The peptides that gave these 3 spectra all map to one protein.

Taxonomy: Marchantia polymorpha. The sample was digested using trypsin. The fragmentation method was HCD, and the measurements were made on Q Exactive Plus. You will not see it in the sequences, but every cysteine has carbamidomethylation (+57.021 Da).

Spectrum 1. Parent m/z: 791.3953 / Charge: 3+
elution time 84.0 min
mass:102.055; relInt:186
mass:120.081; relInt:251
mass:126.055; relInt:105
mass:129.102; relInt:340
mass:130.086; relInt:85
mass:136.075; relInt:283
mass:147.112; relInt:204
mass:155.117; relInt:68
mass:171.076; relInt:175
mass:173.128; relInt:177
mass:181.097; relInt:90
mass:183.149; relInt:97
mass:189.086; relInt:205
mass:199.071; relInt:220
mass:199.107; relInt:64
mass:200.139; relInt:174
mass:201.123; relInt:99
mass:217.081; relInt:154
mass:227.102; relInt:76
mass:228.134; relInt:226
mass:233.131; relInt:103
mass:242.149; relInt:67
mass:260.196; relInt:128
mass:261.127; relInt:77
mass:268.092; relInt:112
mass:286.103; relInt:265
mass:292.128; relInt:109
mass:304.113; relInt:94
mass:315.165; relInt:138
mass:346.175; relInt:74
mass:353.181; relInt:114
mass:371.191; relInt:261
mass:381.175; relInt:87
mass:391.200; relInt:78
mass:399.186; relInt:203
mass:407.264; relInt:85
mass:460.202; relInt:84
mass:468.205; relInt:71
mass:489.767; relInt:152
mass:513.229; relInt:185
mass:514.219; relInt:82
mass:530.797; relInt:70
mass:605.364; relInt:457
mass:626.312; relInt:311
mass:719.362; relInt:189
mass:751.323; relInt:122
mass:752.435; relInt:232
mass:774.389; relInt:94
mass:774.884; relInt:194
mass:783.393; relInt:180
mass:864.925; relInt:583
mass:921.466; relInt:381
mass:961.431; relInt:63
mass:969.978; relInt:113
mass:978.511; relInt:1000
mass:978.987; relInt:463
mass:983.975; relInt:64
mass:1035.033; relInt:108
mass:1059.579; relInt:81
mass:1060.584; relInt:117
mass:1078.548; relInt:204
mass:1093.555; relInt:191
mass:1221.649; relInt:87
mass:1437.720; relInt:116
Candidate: ESSLNLYQSEKDPEFPTFLK
Confidence: 99%
Identified fragments: 102.06 a1, 120.08 imm. F, 129.10 y1-H2O, 130.09 y1-NH3, 136.08 imm. Y, 147.11 y1, 173.13 int. SL-CO, 181.10 int. PT-H2O, 189.09 a2, 199.07 b2-H2O, 199.11 int. PT, 200.14 int. LN-CO, 201.12 int. SL, 217.08 b2, 227.10 int. PE, 228.13 int. LN, 260.20 y2, 286.10 b3-H2O, 292.13 int. YQ, 304.11 b3, 315.17 int. SLN, 346.18 int. FPT, 391.20 int. NLY, 399.19 b4-H2O, 407.26 y3, 460.20 int. SEKD, 489.77 y8++, 513.23 b5-H2O, 605.36 y5, 626.31 b6-H2O, 719.36 y12++, 752.44 y6, 774.39 y13-H2O++, 774.88 y13-NH3++, 783.39 y13++, 864.93 y14++, 921.47 y15++, 969.98 y16-NH3++, 1035.03 y17++, 1078.55 y18++, 1093.56 y9, 1221.65 y10, 1437.72 y12

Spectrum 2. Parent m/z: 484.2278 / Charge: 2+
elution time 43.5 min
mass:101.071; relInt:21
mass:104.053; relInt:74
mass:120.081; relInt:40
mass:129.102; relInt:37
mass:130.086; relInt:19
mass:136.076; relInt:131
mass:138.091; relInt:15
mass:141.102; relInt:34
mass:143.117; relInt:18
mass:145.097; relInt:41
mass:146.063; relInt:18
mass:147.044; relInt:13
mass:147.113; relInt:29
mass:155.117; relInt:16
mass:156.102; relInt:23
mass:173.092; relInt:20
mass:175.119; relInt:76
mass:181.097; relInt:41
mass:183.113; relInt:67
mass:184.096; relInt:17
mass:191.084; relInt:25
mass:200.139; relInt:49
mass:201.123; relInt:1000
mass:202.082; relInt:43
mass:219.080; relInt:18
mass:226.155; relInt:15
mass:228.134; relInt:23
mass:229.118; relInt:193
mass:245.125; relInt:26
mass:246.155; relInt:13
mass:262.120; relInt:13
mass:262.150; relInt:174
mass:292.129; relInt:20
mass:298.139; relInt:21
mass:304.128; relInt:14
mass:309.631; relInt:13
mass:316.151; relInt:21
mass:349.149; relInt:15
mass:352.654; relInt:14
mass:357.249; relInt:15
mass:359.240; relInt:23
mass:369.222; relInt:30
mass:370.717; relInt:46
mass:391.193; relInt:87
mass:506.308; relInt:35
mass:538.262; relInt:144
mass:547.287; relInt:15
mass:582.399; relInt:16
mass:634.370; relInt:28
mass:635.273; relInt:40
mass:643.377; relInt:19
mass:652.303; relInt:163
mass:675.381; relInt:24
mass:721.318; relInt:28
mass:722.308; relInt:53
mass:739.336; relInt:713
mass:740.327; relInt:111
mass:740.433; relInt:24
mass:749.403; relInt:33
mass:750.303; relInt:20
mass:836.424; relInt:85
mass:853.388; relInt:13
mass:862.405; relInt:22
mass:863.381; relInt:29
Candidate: DLSNFESR
Confidence: 99%
Identified fragments: 120.08 imm. F, 175.12 y1, 201.12 a2, 202.08 int. SN, 229.12 b2, 245.13 y2-NH3, 262.12 int. NF, 262.15 y2, 298.14 b3-H2O, 316.15 b3, 349.15 int. SNF, 391.19 y3, 538.26 y4, 635.27 y5-NH3, 652.30 y5, 722.31 y6-NH3, 739.34 y6

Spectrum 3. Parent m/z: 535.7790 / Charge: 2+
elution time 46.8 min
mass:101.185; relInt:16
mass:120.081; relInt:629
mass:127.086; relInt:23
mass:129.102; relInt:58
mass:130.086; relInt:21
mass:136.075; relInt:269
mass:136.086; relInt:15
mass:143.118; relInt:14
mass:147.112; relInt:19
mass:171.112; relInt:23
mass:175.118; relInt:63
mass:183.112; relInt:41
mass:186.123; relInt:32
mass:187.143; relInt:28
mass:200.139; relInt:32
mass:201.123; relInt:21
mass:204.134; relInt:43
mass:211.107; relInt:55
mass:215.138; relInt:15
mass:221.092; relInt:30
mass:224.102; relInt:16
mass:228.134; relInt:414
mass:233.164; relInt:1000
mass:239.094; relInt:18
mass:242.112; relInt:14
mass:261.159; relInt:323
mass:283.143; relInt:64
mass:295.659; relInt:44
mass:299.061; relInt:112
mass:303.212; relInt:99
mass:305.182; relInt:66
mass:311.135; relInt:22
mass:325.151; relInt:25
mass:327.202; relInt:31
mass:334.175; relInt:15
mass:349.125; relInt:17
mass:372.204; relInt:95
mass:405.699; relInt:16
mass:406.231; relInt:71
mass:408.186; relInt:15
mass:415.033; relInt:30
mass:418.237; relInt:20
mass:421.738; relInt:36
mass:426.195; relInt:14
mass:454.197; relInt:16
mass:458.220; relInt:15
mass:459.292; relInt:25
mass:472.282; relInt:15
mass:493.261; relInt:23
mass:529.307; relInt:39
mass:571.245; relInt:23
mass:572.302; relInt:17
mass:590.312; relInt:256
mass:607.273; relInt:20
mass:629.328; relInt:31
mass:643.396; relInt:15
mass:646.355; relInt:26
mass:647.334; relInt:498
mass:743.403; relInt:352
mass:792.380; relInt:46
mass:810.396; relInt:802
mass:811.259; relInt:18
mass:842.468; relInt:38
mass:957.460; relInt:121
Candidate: LFYGPSTTGK
Confidence: 99%
Identified fragments: 120.08 imm. F, 129.10 y1-H2O, 130.09 y1-NH3, 136.08 imm. Y, 147.11 y1, 186.12 y2-H2O, 204.13 y2, 221.09 int. YG, 224.10 int. GPS-H2O, 233.16 a2, 242.11 int. GPS, 261.16 b2, 283.14 int. FY-CO, 295.66 y6++, 305.18 y3, 311.14 int. FY, 405.70 y8++, 406.23 y4, 493.26 y5, 572.30 y6-H2O, 590.31 y6, 629.33 y7-H2O, 647.33 y7, 792.38 y8-H2O, 810.40 y8, 957.46 y9

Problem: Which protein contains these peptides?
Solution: FAD-binding PCMH-type domain-containing protein (MARPO_0013s0153, A0A2R6XIP6).

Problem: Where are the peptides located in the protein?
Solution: ESSLNLYQSEKDPEFPTFLK (207-226), LFYGPSTTGK (1058-1067), DLSNFESR (1082-1089).

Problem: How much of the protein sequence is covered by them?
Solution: They account for 38 of the protein's 1449 residues (3%).